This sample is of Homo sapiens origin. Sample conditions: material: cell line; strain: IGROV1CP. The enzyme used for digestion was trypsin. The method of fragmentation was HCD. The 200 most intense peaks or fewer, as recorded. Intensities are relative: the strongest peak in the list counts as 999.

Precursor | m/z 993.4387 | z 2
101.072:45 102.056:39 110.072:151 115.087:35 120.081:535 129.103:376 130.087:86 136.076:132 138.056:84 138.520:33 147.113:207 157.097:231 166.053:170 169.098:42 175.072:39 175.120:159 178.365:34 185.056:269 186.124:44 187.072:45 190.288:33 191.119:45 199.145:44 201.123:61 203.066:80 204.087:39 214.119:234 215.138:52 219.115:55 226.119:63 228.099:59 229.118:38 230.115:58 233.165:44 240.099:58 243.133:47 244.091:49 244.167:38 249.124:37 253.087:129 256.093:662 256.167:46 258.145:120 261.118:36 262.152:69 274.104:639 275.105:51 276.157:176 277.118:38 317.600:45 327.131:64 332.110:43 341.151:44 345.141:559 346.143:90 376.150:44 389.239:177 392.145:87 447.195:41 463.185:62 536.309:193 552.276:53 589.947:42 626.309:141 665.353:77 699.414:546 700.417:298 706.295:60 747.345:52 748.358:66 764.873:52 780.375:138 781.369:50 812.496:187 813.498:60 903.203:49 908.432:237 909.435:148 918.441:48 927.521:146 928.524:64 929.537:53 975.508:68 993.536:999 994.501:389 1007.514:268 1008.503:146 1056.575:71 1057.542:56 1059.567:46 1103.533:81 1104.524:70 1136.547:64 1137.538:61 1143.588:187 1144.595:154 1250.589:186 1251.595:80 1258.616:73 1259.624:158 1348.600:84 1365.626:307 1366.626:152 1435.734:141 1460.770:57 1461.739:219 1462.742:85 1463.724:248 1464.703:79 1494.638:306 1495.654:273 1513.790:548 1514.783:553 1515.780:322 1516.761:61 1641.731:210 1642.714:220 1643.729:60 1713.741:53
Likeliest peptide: DSAAFEDNEVQDEFLEK
Confidence: firm, 99%
Precursor error: +4.6 ppm | Explained intensity: 41% | Bond coverage: 14 of 16 | Taxon: Homo sapiens | Order taken from the database: D1-S2, F5-E6
Peaks accounted for: imm Q (101.072) | imm E (102.056) | imm F (120.081) | y1-H2O (129.103) | y1-NH3 (130.087) | y1 (147.113) | a2 (175.072) | b2-H2O (185.056) | AF-CO internal (191.119) | EV-CO internal (201.123) | b2 (203.066) | LE-CO internal (215.138) | AF internal (219.115) | EV internal (229.118) | SAA internal (230.115) | LE internal (243.133) | NE internal (244.091) | FE-CO internal (249.124) | b3-H2O (256.093) | y2-H2O (258.145) | b3 (274.104) | b3 M+1 (275.105) | y2 (276.157) | FE internal (277.118) | b4-H2O (327.131) | b4 (345.141) | b4 M+1 (346.143) | y3 (389.239) | FED internal (392.145) | AFED internal (463.185) | y4 (536.309) | y5 (665.353) | y6 (780.375) | y7 (908.432) | y7 M+1 (909.435) | y8 (1007.514) | y9 (1136.547) | y10 (1250.589) | y10 M+1 (1251.595) | y11-NH3 (1348.600) | y11 (1365.626) | y11 M+1 (1366.626) | y13 (1641.731)